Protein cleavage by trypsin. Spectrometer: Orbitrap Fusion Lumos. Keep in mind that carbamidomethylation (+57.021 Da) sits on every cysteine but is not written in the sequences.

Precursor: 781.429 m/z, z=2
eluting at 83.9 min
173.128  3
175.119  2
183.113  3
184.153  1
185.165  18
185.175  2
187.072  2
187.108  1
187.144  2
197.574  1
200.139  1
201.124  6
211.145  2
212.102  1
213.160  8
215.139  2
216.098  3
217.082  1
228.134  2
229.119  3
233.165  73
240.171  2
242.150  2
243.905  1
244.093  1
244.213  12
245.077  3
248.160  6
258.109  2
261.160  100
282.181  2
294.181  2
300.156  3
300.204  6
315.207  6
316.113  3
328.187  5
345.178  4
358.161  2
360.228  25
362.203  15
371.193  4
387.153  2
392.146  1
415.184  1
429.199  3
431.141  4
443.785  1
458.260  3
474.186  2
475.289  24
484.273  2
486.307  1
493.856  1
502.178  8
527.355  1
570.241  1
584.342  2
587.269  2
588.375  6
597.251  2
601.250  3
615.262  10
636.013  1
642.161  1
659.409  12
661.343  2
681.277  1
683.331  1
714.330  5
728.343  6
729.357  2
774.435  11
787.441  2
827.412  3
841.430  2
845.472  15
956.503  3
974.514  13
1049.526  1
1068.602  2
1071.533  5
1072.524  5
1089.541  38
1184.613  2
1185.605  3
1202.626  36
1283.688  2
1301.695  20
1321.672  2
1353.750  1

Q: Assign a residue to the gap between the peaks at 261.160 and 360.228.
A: The difference is 99.068, which corresponds to valine (V), residue mass 99.068.

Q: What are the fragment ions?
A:
248.160	y2 +TK
362.203	y3 +N
475.289	y4 +L
588.375	y5 +I
659.409	y6 +A
774.435	y7 +D
845.472	y8 +A
974.514	y9 +E
1089.541	y10 +D
1202.626	y11 +I
1301.695	y12 +V
261.160	b2 +FL
360.228	b3 +V
345.178	y3-NH3
458.260	y4-NH3
956.503	y9-H2O
1071.533	y10-H2O
1072.524	y10-NH3
1184.613	y11-H2O
1185.605	y11-NH3
1283.688	y12-H2O
233.165	a2
185.165	internal-LV-CO
187.072	internal-AD
200.139	internal-LN-CO
201.124	internal-ID-CO
213.160	internal-LV
216.098	internal-NT
217.082	internal-DE-CO
228.134	internal-LN
229.119	internal-ID
245.077	internal-DE
258.109	internal-ADA
300.156	internal-DAI
316.113	internal-DEA
328.187	internal-VID
358.161	internal-IDE
371.193	internal-ADAI
387.153	internal-EADA
429.199	internal-IDEA
431.141	internal-DEAD

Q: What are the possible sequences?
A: FLVIDEADAILNTK [very strong]

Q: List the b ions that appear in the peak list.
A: b2 and b3.

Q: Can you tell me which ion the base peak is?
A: The ion b2 gives the peak at m/z 261.160; it corresponds to the first 2 residues (FL), charge 1+.